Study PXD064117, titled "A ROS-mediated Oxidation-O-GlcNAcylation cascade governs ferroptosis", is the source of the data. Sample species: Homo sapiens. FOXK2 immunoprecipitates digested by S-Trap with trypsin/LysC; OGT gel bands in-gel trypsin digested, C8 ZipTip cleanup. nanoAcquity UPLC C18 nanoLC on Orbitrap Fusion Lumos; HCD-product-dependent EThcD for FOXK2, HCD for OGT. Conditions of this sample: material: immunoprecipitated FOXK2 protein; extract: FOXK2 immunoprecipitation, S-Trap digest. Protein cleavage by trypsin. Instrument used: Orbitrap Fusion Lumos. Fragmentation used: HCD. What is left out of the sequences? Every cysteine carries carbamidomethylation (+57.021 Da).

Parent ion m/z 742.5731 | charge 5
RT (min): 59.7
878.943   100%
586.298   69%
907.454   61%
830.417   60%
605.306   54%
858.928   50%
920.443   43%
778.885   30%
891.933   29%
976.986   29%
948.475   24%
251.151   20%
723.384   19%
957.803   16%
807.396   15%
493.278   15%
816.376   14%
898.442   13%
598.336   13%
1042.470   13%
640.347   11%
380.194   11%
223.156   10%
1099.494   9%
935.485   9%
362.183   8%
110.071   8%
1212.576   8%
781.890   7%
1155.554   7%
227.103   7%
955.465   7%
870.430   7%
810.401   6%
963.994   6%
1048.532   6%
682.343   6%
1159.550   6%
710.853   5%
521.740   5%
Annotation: no assignments
Proposed sequence: no peptide assigned
Precursor neutral mass: 3707.829 Da